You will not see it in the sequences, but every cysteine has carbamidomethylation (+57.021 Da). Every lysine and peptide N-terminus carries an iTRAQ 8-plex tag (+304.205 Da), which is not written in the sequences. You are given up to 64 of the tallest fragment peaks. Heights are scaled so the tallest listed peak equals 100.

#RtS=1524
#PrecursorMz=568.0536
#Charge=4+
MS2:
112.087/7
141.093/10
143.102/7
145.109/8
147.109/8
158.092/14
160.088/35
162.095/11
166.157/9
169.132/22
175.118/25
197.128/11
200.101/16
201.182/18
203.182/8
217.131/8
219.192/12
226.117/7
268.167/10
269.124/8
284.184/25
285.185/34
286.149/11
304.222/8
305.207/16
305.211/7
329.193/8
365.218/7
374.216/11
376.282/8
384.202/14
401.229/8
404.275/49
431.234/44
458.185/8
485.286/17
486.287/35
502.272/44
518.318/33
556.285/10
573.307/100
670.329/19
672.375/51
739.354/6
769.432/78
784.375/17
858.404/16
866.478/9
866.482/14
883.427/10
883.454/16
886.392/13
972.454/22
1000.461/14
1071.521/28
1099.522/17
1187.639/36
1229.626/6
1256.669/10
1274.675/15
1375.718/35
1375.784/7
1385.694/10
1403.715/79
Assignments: 175.118: y1, 374.216: y3, 431.234: y4, 502.272: y5, 573.307: y6, 672.375: y7, 769.432: y8, 866.482: y9, 404.275: b1, 518.318: b2, 1187.639: b8, 1274.675: b9, 1403.715: b10, 158.092: y1-NH3, 286.149: y2-NH3, 556.285: y6-NH3, 1256.669: b9-H2O, 1385.694: b10-H2O, 376.282: a1, 1375.718: a10, 169.132: internal-PV-CO, 197.128: internal-PV, 200.101: internal-AQ, 268.167: internal-PVA, 365.218: internal-PPVA, 401.229: internal-PFR, 670.329: internal-PFRPGD, 112.087: Imm-R-NH3, 305.211: cleaved tag
First choice: VNPFRPGDSEPPVAAGAQR
Estimated confidence: very high
Other possibilities: n/a
Modified residues: only the fixed ones; Molecular formula: C92[13C]7H157N30[15N]O30; Share of listed intensity explained: 61%; Backbone bonds with an ion: 12 of 18; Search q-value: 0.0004; Source protein: Zyxin (Zyx, Q62523); Protein positions: 36-54; Protein's organism: Mus musculus; Precursor neutral mass: 2268.185 Da; Order not shown by the fragments: P3-D8, A17-Q18

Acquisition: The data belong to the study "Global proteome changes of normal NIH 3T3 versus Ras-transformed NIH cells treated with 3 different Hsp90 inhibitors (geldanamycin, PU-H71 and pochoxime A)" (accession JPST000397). Sampled organism(s): Mus musculus. Protein digestion was performed with trypsin. MS/MS acquired on TripleTOF 5600.